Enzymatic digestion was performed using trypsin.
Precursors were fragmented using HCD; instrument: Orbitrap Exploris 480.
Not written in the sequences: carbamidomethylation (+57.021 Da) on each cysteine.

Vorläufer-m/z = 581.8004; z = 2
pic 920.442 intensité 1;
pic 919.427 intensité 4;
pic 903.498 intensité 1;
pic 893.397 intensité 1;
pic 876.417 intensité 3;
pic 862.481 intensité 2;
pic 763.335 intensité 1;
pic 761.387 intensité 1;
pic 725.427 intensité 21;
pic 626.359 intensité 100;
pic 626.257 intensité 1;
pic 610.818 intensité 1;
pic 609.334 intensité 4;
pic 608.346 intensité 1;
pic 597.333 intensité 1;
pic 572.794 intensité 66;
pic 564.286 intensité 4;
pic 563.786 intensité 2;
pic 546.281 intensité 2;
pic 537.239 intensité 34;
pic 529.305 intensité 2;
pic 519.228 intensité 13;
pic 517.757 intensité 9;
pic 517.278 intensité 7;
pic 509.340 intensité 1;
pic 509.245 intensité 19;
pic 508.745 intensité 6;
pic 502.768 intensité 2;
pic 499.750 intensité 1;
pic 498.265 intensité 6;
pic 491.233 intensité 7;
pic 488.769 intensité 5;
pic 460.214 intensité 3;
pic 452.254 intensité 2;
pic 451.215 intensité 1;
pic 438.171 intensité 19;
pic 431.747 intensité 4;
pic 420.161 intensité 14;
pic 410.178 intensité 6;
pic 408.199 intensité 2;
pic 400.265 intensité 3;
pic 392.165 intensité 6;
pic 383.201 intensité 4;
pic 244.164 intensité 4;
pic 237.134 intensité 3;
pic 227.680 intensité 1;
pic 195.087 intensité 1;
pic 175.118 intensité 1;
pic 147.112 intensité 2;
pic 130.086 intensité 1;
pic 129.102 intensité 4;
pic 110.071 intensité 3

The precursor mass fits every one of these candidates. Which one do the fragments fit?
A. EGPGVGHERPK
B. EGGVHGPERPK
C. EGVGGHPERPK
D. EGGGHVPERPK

Answer: D, EGGGHVPERPK.

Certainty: 0.99
Marked peaks: [(147.11, "y1"), (244.16, "y2"), (400.27, "y3"), (529.31, "y4"), (626.36, "y5"), (725.43, "y6"), (862.48, "y7"), (431.75, "y7(2+)"), (488.77, "y9(2+)"), (517.28, "y10(2+)"), (438.17, "b5"), (537.24, "b6"), (763.34, "b8"), (919.43, "b9"), (460.21, "b9(2+)"), (508.75, "b10(2+)"), (129.10, "y1-18"), (130.09, "y1-17"), (608.35, "y5-18"), (609.33, "y5-17"), (420.16, "b5-18"), (519.23, "b6-18"), (451.22, "b9-18(2+)"), (410.18, "a5"), (509.25, "a6"), (572.79, "p-18(2+)"), (195.09, "internal GH"), (237.13, "internal HV"), (383.20, "internal PER"), (110.07, "immonium H")]